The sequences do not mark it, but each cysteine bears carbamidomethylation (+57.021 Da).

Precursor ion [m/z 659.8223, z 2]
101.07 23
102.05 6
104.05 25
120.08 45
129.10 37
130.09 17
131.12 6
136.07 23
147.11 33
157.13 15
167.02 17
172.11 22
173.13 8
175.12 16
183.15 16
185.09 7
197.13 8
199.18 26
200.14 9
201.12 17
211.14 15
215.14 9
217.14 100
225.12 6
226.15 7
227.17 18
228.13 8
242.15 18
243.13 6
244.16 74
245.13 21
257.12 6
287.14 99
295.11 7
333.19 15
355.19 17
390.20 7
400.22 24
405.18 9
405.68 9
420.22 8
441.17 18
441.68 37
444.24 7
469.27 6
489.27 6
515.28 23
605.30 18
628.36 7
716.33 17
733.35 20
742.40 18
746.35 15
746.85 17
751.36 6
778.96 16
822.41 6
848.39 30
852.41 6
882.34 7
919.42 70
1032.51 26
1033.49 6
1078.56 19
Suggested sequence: [Acetyl]-MLLADQGQSWK (0.99)
Calculated monoisotopic mass: 1317.6387 Da | Explained intensity: 37% | Backbone bonds with an ion: 8 of 10 | Residues whose order the peaks leave open: M1-L2, G7-Q8
Marked peaks:
101.07 23 immonium Q
102.05 6 unassigned
104.05 25 immonium M
120.08 45 unassigned
129.10 37 y1-H2O
130.09 17 y1-NH3
131.12 6 unassigned
136.07 23 unassigned
147.11 33 y1
157.13 15 unassigned
167.02 17 unassigned
172.11 22 unassigned
173.13 8 unassigned
175.12 16 unassigned
183.15 16 unassigned
185.09 7 unassigned
197.13 8 unassigned
199.18 26 unassigned
200.14 9 unassigned
201.12 17 unassigned
211.14 15 unassigned
215.14 9 unassigned
217.14 100 unassigned
225.12 6 unassigned
226.15 7 unassigned
227.17 18 unassigned
228.13 8 unassigned
242.15 18 unassigned
243.13 6 unassigned
244.16 74 unassigned
245.13 21 unassigned
257.12 6 unassigned
287.14 99 b2
295.11 7 unassigned
333.19 15 y2
355.19 17 unassigned
390.20 7 unassigned
400.22 24 b3
405.18 9 unassigned
405.68 9 unassigned
420.22 8 y3
441.17 18 unassigned
441.68 37 unassigned
444.24 7 unassigned
469.27 6 unassigned
489.27 6 unassigned
515.28 23 unassigned
605.30 18 y5
628.36 7 unassigned
716.33 17 y6-NH3
733.35 20 y6
742.40 18 unassigned
746.35 15 unassigned
746.85 17 unassigned
751.36 6 unassigned
778.96 16 unassigned
822.41 6 unassigned
848.39 30 y7
852.41 6 unassigned
882.34 7 unassigned
919.42 70 y8
1032.51 26 y9
1033.49 6 unassigned
1078.56 19 unassigned

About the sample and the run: Source species: Homo sapiens. Conditions of this sample: material: colorectal tissue, microdissected cells (FFPE); clinical group: adenoma. Digestion was done with trypsin. How were the ions fragmented? By HCD.